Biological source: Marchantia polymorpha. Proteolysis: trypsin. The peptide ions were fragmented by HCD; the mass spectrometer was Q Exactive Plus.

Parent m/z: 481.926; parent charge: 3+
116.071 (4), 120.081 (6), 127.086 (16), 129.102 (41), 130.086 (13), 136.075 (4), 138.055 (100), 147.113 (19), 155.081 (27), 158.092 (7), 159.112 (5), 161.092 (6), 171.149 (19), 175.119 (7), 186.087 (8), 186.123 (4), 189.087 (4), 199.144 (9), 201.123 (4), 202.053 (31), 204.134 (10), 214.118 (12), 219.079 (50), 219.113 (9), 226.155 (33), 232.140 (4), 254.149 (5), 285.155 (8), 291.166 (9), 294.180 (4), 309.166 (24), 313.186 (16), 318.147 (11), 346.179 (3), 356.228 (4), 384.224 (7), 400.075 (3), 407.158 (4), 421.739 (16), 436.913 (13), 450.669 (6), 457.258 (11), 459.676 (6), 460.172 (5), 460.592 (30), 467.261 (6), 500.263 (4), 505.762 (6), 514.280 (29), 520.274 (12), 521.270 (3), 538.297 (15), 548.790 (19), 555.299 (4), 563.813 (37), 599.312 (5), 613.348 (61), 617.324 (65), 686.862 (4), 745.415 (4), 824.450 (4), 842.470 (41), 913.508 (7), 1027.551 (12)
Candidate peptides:
#1 AM[Oxidation]VVNAPKPGTASGK	very high, 99%
Formula: C61H106N18O20S
Intensity explained: 72%
Bonds covered: 12 of 14
Protein match: Ribonuclease (AXG93_1027s1120, A0A176W327)
Location: 806-820
Species: Marchantia polymorpha
Order not shown by the fragments: G10-A12
Fragment annotation: y(1)-H2O 129.102, y(1)-NH3 130.086, y(1) 147.113, b(2)-CH4SO 155.081, int NA-CO 158.092, int VV-CO 171.149, int NA 186.087, y(2)-H2O 186.123, int VV 199.144, y(2) 204.134, int VN 214.118, b(2) 219.079, int PK 226.155, b(3)-CH4SO 254.149, int VNA 285.155, y(3) 291.166, y(7)++ 309.166, int VVN 313.186, b(3) 318.147, int M[Oxidation]VV 346.179, int VVNA 384.224, y(9)++ 421.739, y(10)++ 457.258, precursor-CH4SO+++ 460.592, b(5)-CH4SO 467.261, y(11)-NH3++ 505.762, y(11)++ 514.280, y(6) 520.274, b(6)-CH4SO 538.297, y(12)-NH3++ 555.299, y(12)++ 563.813, y(7)-H2O 599.312, y(13)++ 613.348, y(7) 617.324, y(14)++ 686.862, y(8) 745.415, y(9) 842.470, y(10) 913.508, y(11) 1027.551